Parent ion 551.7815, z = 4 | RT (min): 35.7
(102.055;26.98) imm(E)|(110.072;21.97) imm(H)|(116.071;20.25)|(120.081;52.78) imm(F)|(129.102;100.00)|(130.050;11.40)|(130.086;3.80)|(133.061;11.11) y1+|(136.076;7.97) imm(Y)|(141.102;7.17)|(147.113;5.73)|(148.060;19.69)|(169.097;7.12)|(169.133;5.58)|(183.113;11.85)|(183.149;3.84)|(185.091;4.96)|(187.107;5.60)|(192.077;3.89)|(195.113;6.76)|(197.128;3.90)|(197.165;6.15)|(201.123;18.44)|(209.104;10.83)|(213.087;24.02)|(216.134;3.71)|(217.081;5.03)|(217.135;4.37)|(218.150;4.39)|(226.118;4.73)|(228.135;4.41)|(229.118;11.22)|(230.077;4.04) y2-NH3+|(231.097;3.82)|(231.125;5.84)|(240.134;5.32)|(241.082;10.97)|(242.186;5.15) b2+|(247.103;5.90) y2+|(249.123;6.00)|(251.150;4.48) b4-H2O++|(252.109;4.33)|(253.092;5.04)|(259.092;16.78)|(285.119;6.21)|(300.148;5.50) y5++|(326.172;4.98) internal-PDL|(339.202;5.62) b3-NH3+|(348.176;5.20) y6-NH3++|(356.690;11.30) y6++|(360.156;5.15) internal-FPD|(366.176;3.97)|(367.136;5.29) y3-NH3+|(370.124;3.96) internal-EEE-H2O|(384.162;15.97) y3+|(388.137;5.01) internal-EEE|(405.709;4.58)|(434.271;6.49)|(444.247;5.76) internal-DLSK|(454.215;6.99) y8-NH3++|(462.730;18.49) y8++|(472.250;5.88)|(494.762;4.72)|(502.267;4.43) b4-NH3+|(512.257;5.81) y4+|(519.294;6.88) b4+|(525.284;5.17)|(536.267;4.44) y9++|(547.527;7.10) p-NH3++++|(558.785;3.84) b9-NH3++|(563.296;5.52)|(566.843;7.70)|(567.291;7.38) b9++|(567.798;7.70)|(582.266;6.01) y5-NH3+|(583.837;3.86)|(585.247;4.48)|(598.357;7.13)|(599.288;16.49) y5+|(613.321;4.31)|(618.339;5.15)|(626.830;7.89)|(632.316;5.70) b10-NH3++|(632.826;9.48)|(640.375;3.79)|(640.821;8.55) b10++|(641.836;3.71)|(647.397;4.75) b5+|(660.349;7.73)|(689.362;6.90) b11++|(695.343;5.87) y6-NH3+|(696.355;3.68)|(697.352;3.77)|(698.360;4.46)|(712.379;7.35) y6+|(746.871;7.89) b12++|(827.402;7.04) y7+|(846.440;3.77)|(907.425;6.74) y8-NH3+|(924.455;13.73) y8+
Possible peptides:
* KLNYKVEEEFPDLSKHNN: very high
Elemental formula: C98H150N26O32; Theoretical neutral mass: 2203.0909 Da; Backbone bonds with an ion: 12 of 17; Order not fixed by the main ion series: K1-L2, N3-Y4, V6-E9

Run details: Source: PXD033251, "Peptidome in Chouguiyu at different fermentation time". In terms of species, the sample is from Siniperca chuatsi. Fish homogenised in 0.01 M HCl, ethanol precipitation of protein, desalting, lyophilisation, Oasis HLB and MCX cleanup; Easy-nLC 1200 C18 90 min gradient, Q Exactive HF-X positive mode, m/z 350-1500, data-dependent top-20 MS/MS. Sample details: material: fermented fish (Chouguiyu); treatment: spontaneous fermentation; time: 8 days fermentation; extract: peptide extract (0.01 M HCl, ethanol deproteinised). Data were acquired on peptides that had not been treated with a protease. MS2 fragmentation method: HCD.